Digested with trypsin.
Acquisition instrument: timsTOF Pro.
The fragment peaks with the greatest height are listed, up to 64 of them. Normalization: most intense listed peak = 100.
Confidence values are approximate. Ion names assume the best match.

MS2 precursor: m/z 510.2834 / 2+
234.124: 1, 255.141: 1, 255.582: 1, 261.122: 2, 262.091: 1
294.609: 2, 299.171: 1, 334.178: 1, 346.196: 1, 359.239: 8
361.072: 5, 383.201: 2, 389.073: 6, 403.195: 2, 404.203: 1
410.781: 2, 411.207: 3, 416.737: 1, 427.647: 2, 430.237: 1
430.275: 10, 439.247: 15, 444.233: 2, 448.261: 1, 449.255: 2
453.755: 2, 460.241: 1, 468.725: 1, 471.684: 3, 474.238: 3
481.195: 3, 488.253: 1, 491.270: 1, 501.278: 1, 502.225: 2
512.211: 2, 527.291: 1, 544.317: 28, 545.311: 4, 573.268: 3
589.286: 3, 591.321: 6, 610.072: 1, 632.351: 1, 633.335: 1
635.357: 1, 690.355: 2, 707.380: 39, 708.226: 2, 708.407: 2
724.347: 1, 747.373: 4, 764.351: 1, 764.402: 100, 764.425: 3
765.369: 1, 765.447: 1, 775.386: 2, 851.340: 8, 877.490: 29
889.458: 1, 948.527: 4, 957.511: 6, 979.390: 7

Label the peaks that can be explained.
y3 +LAR (359.239), y4 +A (430.275), y5 +N (544.317), y6 +Y (707.380), y7 +G (764.402), y8 +L (877.490), y8^2 (439.247), y9 +A (948.527), y5-NH3 (527.291), y6-NH3 (690.355), y7-NH3 (747.373), b6-NH3 (573.268), precursor-H2O^2 (501.278), int NAL (299.171)

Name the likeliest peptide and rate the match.
AALGYNALAR [confident, 99%]

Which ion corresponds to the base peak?
m/z 764.402 corresponds to y7, i.e. the last 7 residues (GYNALAR), charge 1+.

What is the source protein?
N-acetylmuramate/N-acetylglucosamine kinase (amgK, Q9A2M2), residues 71 to 80.

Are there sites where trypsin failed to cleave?
Zero missed sites.

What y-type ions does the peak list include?
y3, y4, y5, y6, y7, y8 and y9.